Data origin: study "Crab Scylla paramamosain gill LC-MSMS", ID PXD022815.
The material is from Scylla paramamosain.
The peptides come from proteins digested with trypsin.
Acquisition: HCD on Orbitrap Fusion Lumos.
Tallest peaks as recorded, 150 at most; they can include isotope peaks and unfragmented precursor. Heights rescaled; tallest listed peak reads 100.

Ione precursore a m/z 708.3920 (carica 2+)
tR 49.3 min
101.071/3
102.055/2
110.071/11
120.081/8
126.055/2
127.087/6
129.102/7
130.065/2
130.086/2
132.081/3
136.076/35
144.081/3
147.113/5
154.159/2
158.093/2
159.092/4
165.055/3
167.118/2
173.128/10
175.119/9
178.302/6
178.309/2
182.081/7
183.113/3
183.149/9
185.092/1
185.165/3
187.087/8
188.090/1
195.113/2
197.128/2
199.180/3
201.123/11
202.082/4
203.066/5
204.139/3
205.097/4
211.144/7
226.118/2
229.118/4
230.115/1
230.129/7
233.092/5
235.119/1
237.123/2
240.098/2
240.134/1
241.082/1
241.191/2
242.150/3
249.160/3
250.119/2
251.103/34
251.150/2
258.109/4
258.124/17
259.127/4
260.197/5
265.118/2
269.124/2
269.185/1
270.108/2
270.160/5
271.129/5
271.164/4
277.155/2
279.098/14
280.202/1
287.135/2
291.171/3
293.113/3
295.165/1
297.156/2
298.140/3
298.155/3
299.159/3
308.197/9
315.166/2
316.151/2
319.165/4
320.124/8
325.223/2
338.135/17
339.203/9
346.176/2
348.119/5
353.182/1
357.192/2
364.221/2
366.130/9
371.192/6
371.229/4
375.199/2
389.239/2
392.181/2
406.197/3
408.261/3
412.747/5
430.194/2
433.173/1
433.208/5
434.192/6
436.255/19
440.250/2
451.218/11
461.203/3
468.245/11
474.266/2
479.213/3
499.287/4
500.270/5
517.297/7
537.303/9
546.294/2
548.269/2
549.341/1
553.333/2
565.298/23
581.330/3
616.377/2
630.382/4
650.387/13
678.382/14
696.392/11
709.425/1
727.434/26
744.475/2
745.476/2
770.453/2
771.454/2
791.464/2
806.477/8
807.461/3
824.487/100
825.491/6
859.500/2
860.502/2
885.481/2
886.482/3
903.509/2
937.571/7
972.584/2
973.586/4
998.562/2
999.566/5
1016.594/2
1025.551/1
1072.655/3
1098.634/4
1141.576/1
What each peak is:
y1 147.113
y2 260.197
y3 389.239
y4 517.297
y5 630.382
y6 727.434
y6(2+) 364.221
y7 824.487
y7(2+) 412.747
y8 937.571
b2 201.123
b3 316.151
b4 479.213
y1-H2O 129.102
y1-NH3 130.086
y3-H2O 371.229
y4-H2O 499.287
y4-NH3 500.270
y7-H2O 806.477
y7-NH3 807.461
b2-H2O 183.113
b3-H2O 298.140
b4-H2O 461.203
a2 173.128
a4 451.218
internal LPP 308.197
internal PLQ 339.203
internal SN(deam)Y-H2O 348.119
internal LQE-H2O 353.182
internal SN(deam)Y 366.130
internal LQE 371.192
internal N(deam)YL 392.181
internal PPLQ 436.255
internal PLQE 468.245
internal PPLQE 565.298
internal PLQEL 581.330
internal PPLQEL 678.382
Imm-Q 101.071
Imm-E 102.055
Imm-Y 136.076
y7 M+1 825.491
First choice: ISN(deam)YLPPLQELK
Confidence in the match: 99%
Alternatives: none
Formula: C66H106N14O20
Theoretical neutral mass: 1414.7708 Da
Error: -0.9 ppm
Order not fixed by the main ion series: I1-S2